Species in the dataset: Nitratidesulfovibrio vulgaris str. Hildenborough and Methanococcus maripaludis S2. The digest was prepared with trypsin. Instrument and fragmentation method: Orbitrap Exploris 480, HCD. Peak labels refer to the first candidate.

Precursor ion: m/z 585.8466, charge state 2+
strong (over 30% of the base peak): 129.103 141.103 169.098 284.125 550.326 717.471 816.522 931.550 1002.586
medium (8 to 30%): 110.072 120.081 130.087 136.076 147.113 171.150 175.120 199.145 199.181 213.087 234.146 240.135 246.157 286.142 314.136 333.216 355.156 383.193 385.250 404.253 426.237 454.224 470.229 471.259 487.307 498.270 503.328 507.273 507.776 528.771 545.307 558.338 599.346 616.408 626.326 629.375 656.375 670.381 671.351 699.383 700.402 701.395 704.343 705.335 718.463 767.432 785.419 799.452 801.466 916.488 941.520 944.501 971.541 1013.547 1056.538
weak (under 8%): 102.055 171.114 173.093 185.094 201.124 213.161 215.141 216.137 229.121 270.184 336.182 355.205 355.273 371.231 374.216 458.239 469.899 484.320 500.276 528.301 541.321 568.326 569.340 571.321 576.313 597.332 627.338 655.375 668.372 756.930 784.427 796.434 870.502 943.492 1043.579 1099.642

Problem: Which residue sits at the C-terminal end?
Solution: It is lysine (K).

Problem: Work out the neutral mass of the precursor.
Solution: 1169.679 Da, the result of (m/z minus 1.00728) times 2.

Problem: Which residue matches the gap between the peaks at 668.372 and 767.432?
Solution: Here the gap is 99.060, a match for valine (V) with its residue mass of 99.068.

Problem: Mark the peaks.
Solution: 147.11 (y1+), 234.15 (y2+), 333.22 (y3+), 404.25 (y4+), 503.33 (y5+), 616.41 (y6+), 816.52 (y8+), 931.55 (y9+), 1002.59 (y10+), 1099.64 (y11+), 550.33 (y11++), 169.10 (b2+), 240.14 (b3+), 668.37 (b7+), 767.43 (b8+), 129.10 (y1-H2O+), 130.09 (y1-NH3+), 216.14 (y2-H2O+), 541.32 (y11-H2O++), 141.10 (a2+), 270.18 (int. VAV), 284.13 (int. PAD), 286.14 (int. ADV), 383.19 (int. PADV)

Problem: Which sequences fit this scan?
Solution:
1) APADVTLVAVSK - 99%
Apparently also in the isolation window: GVPDTAAALAGAR, charge 2, m/z 585.32; its peaks: 175.12 (y1+), 246.16 (y2+), 374.22 (y4+), 470.23 (b5+), 558.34 (y6+), 629.38 (y7+), 801.47 (y9+), 916.49 (y10+), 1013.55 (y11+)